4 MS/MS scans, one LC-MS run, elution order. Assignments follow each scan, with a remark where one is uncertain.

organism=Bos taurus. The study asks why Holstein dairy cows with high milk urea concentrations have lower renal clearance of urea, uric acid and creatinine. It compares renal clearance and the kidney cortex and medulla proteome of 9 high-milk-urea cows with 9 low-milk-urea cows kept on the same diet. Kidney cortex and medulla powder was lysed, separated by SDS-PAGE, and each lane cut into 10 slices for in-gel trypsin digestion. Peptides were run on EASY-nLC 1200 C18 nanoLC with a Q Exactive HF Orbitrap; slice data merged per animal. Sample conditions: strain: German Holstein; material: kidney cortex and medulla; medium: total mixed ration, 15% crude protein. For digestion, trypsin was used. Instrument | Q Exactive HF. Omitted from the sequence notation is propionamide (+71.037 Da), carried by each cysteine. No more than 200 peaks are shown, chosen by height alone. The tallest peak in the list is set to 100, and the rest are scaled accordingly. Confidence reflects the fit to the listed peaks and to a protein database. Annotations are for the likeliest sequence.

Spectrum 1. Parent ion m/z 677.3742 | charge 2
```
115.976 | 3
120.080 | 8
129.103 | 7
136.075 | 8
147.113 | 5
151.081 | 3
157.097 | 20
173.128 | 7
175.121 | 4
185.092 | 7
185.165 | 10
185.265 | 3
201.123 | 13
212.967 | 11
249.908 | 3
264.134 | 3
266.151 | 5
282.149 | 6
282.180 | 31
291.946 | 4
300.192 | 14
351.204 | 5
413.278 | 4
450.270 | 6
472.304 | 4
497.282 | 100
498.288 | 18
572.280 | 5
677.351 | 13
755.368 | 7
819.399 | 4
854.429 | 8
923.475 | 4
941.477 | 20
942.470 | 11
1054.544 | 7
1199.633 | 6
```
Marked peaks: 175.121 [y1] | 497.282 [y4] | 755.368 [y6] | 854.429 [y7] | 941.477 [y8] | 1054.544 [y9] | 201.123 [b2] | 300.192 [b3] | 413.278 [b4] | 923.475 [y8-H2O] | 282.180 [b3-H2O] | 173.128 [a2] | 498.288 [y4 isotope]
Best candidate: LSVISVE(+14.02)DPPQR
Estimated probability: 80%
Next best: LSVISVED(+14.02)PPQR (prob. 10%)

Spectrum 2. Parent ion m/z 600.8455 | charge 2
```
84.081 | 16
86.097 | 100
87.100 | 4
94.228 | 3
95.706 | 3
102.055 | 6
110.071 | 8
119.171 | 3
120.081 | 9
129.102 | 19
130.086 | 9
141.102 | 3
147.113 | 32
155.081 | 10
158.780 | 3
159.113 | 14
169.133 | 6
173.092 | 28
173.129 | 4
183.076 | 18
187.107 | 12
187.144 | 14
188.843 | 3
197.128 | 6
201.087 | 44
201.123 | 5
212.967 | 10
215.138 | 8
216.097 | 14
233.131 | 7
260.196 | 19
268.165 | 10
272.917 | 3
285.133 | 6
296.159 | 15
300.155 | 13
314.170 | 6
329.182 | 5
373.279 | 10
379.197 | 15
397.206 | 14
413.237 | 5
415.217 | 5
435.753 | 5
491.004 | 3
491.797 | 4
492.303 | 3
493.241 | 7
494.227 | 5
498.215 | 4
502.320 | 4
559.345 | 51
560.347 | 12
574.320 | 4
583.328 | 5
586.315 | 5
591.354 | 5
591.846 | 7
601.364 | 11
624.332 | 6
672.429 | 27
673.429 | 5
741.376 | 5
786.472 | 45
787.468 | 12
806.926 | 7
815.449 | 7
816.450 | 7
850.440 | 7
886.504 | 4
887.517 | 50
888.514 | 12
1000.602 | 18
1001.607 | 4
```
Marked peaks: 147.113 [y1] | 260.196 [y2] | 373.279 [y3] | 502.320 [y4] | 559.345 [y5] | 672.429 [y6] | 786.472 [y7] | 887.517 [y8] | 1000.602 [y9] | 201.087 [b2] | 314.170 [b3] | 415.217 [b4] | 129.102 [y1-H2O] | 130.086 [y1-NH3] | 435.753 [y8-NH3++] | 491.797 [y9-H2O++] | 183.076 [b2-H2O] | 296.159 [b3-H2O] | 397.206 [b4-H2O] | 624.332 [b6-H2O] | 102.055 [a1] | 173.092 [a2] | 591.846 [parent-H2O++] | 187.144 [internal-LT-CO] | 197.128 [internal-LT-H2O] | 215.138 [internal-LT] | 216.097 [internal-TN] | 300.155 [internal-IGE] | 329.182 [internal-LTN] | 413.237 [internal-IGEI] | 84.081 [Imm-K-NH3] | 86.097 [Imm-L/I] | 87.100 [Imm-L/I isotope] | 492.303 [y9-H2O++ isotope] | 560.347 [y5 isotope] | 673.429 [y6 isotope] | 787.468 [y7 isotope] | 888.514 [y8 isotope] | 1001.607 [y9 isotope]
Best candidate: Q(+0.98)ALTNIGEILK
Estimated probability: 99%

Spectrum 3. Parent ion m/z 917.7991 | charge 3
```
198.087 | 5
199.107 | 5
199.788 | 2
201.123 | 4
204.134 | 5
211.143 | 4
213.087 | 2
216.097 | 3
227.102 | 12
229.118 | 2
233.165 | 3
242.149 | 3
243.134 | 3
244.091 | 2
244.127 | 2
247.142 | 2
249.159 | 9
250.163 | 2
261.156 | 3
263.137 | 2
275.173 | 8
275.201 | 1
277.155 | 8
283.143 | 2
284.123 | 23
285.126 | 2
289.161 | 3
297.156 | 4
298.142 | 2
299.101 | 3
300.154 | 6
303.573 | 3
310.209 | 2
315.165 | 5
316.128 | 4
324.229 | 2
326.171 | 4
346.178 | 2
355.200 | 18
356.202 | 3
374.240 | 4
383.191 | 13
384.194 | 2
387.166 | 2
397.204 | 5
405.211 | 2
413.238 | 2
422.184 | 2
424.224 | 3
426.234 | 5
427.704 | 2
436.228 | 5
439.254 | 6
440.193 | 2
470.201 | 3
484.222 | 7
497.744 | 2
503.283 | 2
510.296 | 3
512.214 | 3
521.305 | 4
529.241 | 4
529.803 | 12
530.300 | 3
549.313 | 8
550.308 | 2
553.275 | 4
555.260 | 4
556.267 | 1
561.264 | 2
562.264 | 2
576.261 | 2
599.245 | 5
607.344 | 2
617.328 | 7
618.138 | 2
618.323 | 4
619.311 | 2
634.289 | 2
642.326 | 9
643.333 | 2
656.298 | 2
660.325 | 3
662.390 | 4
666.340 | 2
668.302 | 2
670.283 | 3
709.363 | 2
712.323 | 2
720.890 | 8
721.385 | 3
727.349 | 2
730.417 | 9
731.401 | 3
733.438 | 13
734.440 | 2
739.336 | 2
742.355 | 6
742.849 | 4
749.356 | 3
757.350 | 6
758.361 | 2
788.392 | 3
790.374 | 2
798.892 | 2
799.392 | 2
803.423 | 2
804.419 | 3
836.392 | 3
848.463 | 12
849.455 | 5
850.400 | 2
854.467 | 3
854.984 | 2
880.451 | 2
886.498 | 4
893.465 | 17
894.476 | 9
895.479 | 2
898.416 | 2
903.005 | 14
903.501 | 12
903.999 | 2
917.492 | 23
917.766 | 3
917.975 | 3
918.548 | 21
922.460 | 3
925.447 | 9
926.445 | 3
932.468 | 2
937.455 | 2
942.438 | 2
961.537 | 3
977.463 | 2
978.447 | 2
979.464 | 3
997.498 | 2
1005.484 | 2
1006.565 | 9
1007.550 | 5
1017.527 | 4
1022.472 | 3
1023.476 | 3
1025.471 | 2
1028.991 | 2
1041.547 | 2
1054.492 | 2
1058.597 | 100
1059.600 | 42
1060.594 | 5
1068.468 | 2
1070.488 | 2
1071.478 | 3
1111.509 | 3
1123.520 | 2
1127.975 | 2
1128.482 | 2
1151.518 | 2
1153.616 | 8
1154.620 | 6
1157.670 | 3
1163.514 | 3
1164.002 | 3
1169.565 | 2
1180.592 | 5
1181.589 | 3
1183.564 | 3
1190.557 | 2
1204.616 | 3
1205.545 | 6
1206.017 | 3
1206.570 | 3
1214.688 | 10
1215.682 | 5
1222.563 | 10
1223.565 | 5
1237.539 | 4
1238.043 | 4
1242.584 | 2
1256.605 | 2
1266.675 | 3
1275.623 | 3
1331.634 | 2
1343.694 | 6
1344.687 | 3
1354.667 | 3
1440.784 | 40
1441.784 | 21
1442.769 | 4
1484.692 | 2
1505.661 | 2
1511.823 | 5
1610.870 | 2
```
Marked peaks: 289.161 [y3] | 436.228 [y4] | 549.313 [y5] | 662.390 [y6] | 733.438 [y7] | 848.463 [y8] | 961.537 [y9] | 1058.597 [y10] | 529.803 [y10++] | 1157.670 [y11] | 1214.688 [y12] | 1440.784 [y14] | 720.890 [y14++] | 1511.823 [y15] | 529.241 [b4] | 642.326 [b5] | 757.350 [b6] | 925.447 [b8] | 1111.509 [b9] | 512.214 [b4-NH3] | 739.336 [b6-H2O] | 836.392 [b7-H2O] | 1222.563 [b10-H2O] | 199.107 [internal-PE-CO] | 201.123 [internal-ID-CO] | 211.143 [internal-PI] | 213.087 [internal-DP] | 227.102 [internal-PE] | 229.118 [internal-ID] | 284.123 [internal-DPA] | 300.154 [internal-IDA] | 310.209 [internal-VPI] | 316.128 [internal-WE] | 326.171 [internal-IDP] | 383.191 [internal-PEGV] | 387.166 [internal-AWE] | 397.204 [internal-IDPA] | 413.238 [internal-IDAI] | 439.254 [internal-IIDP] | 470.201 [internal-DPAW] | 484.222 [internal-PAWE] | 285.126 [internal-DPA isotope] | 384.194 [internal-PEGV isotope] | 530.300 [y10++ isotope] | 643.333 [b5 isotope] | 721.385 [y14++ isotope] | 734.440 [y7 isotope] | 926.445 [b8 isotope] | 1059.600 [y10 isotope] | 1060.594 [y10 2nd isotope] | 1215.682 [y12 isotope] | 1223.565 [b10-H2O isotope] | 1441.784 [y14 isotope]
Best candidate: QCP(+15.99)IIDPAWEAPEGVPIDAIIFGGR
Estimated probability: 70%

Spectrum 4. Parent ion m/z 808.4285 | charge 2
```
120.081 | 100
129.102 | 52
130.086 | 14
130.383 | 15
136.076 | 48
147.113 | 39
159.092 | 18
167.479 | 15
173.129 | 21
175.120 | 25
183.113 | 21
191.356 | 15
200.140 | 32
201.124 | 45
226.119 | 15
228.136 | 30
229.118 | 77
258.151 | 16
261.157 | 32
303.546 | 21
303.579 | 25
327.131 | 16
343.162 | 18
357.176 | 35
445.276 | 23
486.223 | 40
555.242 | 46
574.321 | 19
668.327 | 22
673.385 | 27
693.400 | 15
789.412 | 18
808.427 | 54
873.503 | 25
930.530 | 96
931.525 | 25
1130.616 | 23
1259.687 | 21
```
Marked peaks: 147.113 [y1] | 261.157 [y2] | 445.276 [y4] | 574.321 [y5] | 673.385 [y6] | 873.503 [y8] | 930.530 [y9] | 1259.687 [y12] | 229.118 [b2] | 357.176 [b3] | 486.223 [b4] | 129.102 [y1-H2O] | 130.086 [y1-NH3] | 555.242 [b5-H2O] | 668.327 [b6-H2O] | 201.124 [a2] | 808.427 [parent++] | 200.140 [internal-LN-CO] | 228.136 [internal-LN] | 931.525 [y9 isotope]
Best candidate: (+27.99)-SIQESIGSIVEALNK
Estimated probability: 85%